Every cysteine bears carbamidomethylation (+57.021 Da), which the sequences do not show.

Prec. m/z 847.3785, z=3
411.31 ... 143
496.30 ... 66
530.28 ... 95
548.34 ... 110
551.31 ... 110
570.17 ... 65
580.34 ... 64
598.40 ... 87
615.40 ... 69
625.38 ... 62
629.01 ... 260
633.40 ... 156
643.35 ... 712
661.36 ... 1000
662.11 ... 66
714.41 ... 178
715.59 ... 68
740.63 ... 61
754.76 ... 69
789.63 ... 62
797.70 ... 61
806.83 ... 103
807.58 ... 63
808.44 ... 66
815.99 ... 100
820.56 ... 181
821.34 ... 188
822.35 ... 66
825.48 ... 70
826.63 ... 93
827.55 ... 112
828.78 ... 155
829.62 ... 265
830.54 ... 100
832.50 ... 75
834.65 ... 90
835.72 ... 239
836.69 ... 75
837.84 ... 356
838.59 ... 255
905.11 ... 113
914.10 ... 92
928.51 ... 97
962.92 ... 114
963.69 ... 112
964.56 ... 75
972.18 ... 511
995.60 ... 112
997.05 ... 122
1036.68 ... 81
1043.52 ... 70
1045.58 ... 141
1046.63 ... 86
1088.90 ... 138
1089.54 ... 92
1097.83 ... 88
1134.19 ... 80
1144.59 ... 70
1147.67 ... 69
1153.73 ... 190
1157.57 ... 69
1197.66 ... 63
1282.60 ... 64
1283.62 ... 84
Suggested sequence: SFESFPDKDNESNDTLYGFAEK
Match probability: 99%
Modified residues: none; Molecular formula: C112H158N26O42; Matched intensity: 26%; Bonds covered: 11 of 21; Measured neutral mass: 2539.114 Da
Explained peaks: 551.31 = y5, 580.34 = b5-H2O, 598.40 = b5, 714.41 = y6, 715.59 = y6 iso1, 806.83 = b14(2+), 827.55 = y7, 905.11 = b16-H2O(2+), 914.10 = b16(2+), 928.51 = y8, 972.18 = y17(2+), 995.60 = b17(2+), 1043.52 = y9, 1045.58 = y18(2+), 1097.83 = b19(2+), 1144.59 = y20-H2O(2+), 1153.73 = y20(2+), 1157.57 = y10, 1197.66 = b21(2+)

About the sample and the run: The biological material was derived from Magallana gigas. Sample details: material: gill mitochondria; extract: phosphoprotein-enriched mitochondrial proteins. Peptides were generated by digestion with trypsin. Fragment masses are of low resolution, good to about 0.5 m/z.